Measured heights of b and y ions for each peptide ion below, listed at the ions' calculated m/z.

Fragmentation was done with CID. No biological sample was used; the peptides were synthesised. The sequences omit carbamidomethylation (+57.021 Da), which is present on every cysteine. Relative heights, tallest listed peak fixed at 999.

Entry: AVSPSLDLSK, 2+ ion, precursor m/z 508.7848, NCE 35
147.113	1	y1
171.113	163	b2
234.145	9	y2
258.145	171	b3
288.174	1	y5++
331.690	2	y6++
347.229	17	y3
355.198	3	b4
380.216	135	y7++
423.732	999	y8++
442.230	3	b5
462.256	14	y4
473.266	11	y9++
555.314	10	b6
575.340	8	y5
662.372	28	y6
670.341	10	b7
759.425	428	y7
783.425	9	b8
846.457	781	y8
870.457	8	b9
945.525	1	y9

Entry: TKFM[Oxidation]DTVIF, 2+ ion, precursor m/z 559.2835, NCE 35
166.086	193	y1
230.150	76	b2
279.170	403	y2
320.144	3	b5++
370.668	6	b6++
377.218	28	b3
378.239	26	y3
420.202	147	b7++
476.744	999	b8++
479.286	55	y4
508.760	27	y8++
524.254	157	b4
594.313	60	y5
639.281	50	b5
740.328	51	b6
741.349	22	y6
839.397	813	b7
888.417	117	y7
952.481	783	b8

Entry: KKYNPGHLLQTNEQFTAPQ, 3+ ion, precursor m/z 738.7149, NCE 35
244.129	82	y2
257.197	1	b2
315.166	9	y3
316.182	2	b5++
344.692	1	b6++
413.222	3	b7++
416.214	2	y4
420.261	1	b3
469.764	6	b8++
526.306	11	b9++
534.303	4	b4
563.282	3	y5
590.335	13	b10++
631.356	3	b5
640.859	4	b11++
688.378	3	b6
691.341	3	y6
697.881	7	b12++
762.402	6	b13++
792.394	2	y14++
820.384	1	y7
825.437	1	b7
826.431	20	b14++
840.921	10	y15++
899.965	38	b15++
934.427	2	y8
938.521	1	b8
950.489	85	b16++
979.474	7	y17++
986.008	999	b17++
1034.534	9	b18++
1035.474	31	y9
1043.521	22	y18++
1051.605	2	b9
1163.533	3	y10
1179.663	1	b10
1276.617	2	y11
1280.711	1	b11
1389.701	1	y12
1394.754	1	b12
1523.797	1	b13
1526.760	1	y13

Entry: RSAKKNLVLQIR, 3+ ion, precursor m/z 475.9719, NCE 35
158.092	18	b3++
175.119	111	y1
222.140	16	b4++
244.140	16	b2
265.176	16	y4++
286.187	209	b5++
288.203	65	y2
315.178	36	b3
343.209	155	b6++
371.253	46	y6++
399.751	469	b7++
416.262	175	y3
428.274	45	y7++
443.272	306	b4
449.285	605	b8++
492.322	130	y8++
505.827	139	b9++
529.346	902	y4
556.369	49	y9++
569.856	70	b10++
571.367	197	b5
626.398	122	b11++
628.414	999	y5
635.404	89	y11++
685.410	50	b6
741.498	255	y6
798.494	15	b7
855.541	190	y7
897.563	11	b8
983.636	9	y8
1010.647	4	b9
1251.790	1	b11

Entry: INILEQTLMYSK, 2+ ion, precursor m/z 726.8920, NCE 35
228.134	260	b2
234.145	125	y2
341.218	381	b3
371.694	1	y6++
397.208	408	y3
454.302	155	b4
500.244	4	y8++
528.249	600	y4
556.786	18	y9++
583.345	139	b5
613.328	124	y10++
641.333	190	y5
670.350	58	y11++
711.404	121	b6
742.380	270	y6
812.451	123	b7
870.439	422	y7
925.535	283	b8
999.482	999	y8
1056.576	345	b9
1112.566	891	y9
1219.639	239	b10
1225.650	470	y10
1306.671	62	b11
1339.693	50	y11

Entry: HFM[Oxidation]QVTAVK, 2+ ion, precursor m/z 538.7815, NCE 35
246.181	169	y2
259.171	9	y5++
285.135	793	b2
317.218	82	y3
323.200	10	y6++
330.152	33	b5++
380.676	84	b6++
416.195	76	b7++
418.266	237	y4
432.170	40	b3
470.252	297	y8++
517.334	210	y5
560.229	79	b4
645.393	207	y6
659.297	174	b5
760.345	133	b6
792.428	999	y7
831.382	723	b7
930.450	874	b8
939.497	761	y8

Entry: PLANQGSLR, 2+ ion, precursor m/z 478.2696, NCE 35
175.119	31	y1
211.144	219	b2
280.661	6	y5++
282.181	98	b3
288.203	24	y2
337.683	7	y6++
373.201	5	y7++
375.235	33	y3
396.224	62	b4
429.743	44	y8++
432.257	240	y4
524.283	44	b5
560.315	122	y5
581.304	5	b6
668.336	3	b7
674.358	284	y6
745.395	999	y7
781.420	12	b8
858.479	137	y8

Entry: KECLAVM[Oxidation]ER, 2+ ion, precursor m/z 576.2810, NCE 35
175.119	53	y1
258.145	97	b2
266.133	9	b4++
304.162	70	y2
311.155	6	y5++
351.186	2	b6++
367.697	12	y6++
418.175	73	b3
447.712	31	y7++
451.197	285	y3
489.225	9	b8++
512.234	29	y8++
531.260	221	b4
550.265	405	y4
602.297	114	b5
621.302	688	y5
701.365	173	b6
734.387	407	y6
848.400	46	b7
894.417	990	y7
977.443	104	b8
1023.460	999	y8

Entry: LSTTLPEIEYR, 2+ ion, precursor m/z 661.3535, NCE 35
201.123	4	b2
302.171	2	b3
338.182	40	y2
355.179	1	y5++
403.219	66	b4
403.706	66	y6++
460.248	23	y7++
467.225	26	y3
510.772	3	y8++
516.303	124	b5
561.295	43	y9++
580.309	18	y4
604.812	11	y10++
613.356	9	b6
709.352	13	y5
742.398	5	b7
806.404	999	y6
855.482	10	b8
919.488	115	y7
984.525	19	b9
1020.536	83	y8
1121.584	37	y9
1147.588	3	b10
1208.616	10	y10

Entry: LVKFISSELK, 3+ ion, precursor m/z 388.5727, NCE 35
147.113	16	y1
171.131	8	b3++
195.123	1	y3++
213.160	103	b2
238.639	19	y4++
244.665	4	b4++
260.197	140	y2
282.155	92	y5++
301.207	41	b5++
338.697	11	y6++
341.255	8	b3
344.723	53	b6++
389.239	1	y3
412.232	5	y7++
452.761	33	b8++
476.271	999	y4
476.279	999	y8++
488.323	25	b4
509.303	6	b9++
525.813	446	y9++
563.304	249	y5
601.407	58	b5
676.388	10	y6
688.439	11	b6
775.471	2	b7
823.456	41	y7
904.514	6	b8